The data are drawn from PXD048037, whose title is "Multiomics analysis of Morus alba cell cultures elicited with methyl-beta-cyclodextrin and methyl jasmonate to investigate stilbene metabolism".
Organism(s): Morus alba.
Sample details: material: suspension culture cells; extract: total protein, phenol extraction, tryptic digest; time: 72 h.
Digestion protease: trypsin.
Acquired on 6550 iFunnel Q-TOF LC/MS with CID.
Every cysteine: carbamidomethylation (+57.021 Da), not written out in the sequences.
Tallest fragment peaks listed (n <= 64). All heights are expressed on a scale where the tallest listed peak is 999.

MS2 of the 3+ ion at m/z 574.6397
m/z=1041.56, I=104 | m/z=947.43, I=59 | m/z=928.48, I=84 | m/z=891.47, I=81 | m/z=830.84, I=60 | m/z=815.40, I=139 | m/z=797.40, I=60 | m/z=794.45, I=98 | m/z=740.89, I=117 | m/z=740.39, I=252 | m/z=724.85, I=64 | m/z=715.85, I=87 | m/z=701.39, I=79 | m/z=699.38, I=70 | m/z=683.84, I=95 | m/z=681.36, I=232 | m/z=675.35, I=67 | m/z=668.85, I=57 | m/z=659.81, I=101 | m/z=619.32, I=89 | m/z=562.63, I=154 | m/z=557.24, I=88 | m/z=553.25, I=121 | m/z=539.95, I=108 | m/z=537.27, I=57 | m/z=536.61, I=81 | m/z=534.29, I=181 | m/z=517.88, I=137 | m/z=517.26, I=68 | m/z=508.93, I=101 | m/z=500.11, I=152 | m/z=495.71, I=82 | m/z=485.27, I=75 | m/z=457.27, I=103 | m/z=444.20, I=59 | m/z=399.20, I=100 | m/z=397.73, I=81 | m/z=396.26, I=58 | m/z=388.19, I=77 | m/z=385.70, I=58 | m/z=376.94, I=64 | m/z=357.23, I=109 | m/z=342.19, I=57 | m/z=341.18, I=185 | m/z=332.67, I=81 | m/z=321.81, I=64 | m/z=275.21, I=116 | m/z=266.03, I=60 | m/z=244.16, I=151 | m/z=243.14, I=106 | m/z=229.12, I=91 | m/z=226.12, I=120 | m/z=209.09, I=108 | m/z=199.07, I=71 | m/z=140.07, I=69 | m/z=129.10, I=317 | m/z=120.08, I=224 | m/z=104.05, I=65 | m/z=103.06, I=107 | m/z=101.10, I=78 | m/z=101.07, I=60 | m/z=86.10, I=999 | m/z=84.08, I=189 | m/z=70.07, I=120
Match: NKLEGDASLLFGSDKK
Confidence in the match: near certain, 99%
Mods: none
Mass error: -1.3 ppm
Cleavages seen: 8 of 15
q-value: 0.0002
From protein: Polygalacturonase inhibitor (L484_028061, W9SWB8)
Neutral mass: 1720.897 Da
Order not shown by the fragments: N1-K2, G5-S8, G12-D14
What each peak is: 86.10 [immonium L/I], 120.08 [immonium F], 129.10 [y1-H2O], 226.12 [b2-NH3], 243.14 [b2], 275.21 [y2], 332.67 [y6-NH3²⁺], 341.18 [y6²⁺], 399.20 [b8-H2O²⁺], 485.27 [b4], 517.26 [y5-NH3], 534.29 [y5], 619.32 [y12²⁺], 681.36 [y6], 683.84 [y13²⁺], 715.85 [b14-NH3²⁺], 740.39 [y14²⁺], 794.45 [y7], 815.40 [b8], 928.48 [b9], 1041.56 [b10]